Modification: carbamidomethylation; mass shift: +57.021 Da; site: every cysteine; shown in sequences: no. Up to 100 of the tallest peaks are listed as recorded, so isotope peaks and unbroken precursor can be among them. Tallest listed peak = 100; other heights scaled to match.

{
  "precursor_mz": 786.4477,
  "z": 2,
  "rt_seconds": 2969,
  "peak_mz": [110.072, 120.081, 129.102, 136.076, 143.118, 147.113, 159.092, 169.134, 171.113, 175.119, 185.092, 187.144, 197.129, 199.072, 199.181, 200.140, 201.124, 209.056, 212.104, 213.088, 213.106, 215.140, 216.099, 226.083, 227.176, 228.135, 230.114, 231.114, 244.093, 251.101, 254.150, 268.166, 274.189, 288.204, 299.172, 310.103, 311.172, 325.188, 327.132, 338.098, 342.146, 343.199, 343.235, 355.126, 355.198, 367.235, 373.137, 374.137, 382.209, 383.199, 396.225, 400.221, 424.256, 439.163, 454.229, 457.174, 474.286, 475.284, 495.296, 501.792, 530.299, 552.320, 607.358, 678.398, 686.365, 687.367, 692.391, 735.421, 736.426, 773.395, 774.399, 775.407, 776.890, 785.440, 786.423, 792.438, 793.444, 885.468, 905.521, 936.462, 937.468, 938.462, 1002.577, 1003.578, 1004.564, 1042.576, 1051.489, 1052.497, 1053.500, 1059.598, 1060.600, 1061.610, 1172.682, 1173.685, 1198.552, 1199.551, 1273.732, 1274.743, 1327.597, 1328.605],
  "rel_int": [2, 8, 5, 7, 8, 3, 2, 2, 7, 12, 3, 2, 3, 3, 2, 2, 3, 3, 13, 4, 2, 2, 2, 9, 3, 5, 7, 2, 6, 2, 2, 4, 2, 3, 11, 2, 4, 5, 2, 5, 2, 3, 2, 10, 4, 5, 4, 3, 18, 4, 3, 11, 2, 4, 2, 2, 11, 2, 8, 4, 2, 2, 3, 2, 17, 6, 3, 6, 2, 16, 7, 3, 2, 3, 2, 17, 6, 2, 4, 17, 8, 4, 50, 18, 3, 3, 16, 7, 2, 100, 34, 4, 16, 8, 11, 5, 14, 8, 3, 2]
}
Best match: AVQTLGPLGGAYAVVR [0.99]
Calculated mass: 1570.8831 Da
Intensity explained: 62%
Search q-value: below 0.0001
Taxon: Gibberella zeae
Residues the ladder does not order: A1-V2, Y12-V14
Fragment matches: 175.119 (y1); 274.189 (y2); 607.358 (y5); 678.398 (y6); 735.421 (y7); 792.438 (y8); 905.521 (y9); 1002.577 (y10); 501.792 (y10++); 1059.598 (y11); 530.299 (y11++); 1172.682 (y12); 1273.732 (y13); 171.113 (b2); 299.172 (b3); 400.221 (b4); 1042.576 (y11-NH3); 692.391 (y14-H2O++); 382.209 (b4-H2O); 495.296 (b5-H2O); 552.320 (b6-H2O); 143.118 (a2); 187.144 (internal TL-CO); 197.129 (internal TL-H2O); 200.140 (internal VQ-CO); 212.104 (internal QT-H2O); 215.140 (internal TL); 228.135 (internal VQ); 230.114 (internal QT); 268.166 (internal LGP); 325.188 (internal GPLG); 343.199 (internal QTL); 396.225 (internal PLGGA); 136.076 (immonium Y); 213.106 (internal QT-H2O M+1); 736.426 (y7 M+1); 793.444 (y8 M+1); 1003.578 (y10 M+1); 1060.600 (y11 M+1); 1061.610 (y11 M+2); 1173.685 (y12 M+1); 1274.743 (y13 M+1)

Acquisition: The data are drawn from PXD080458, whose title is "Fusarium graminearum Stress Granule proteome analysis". Sample organism: Fusarium graminearum. Stress granule-enriched fraction separated by SDS-PAGE; bands excised and trypsin digested; EASY-nLC-1000 with PepMap C18, 90 min gradient; Q Exactive, positive mode, data-dependent top-10 HCD. Sample details: extract: stress granule-enriched fraction. Protein digestion was performed with trypsin. Data were collected on Q Exactive.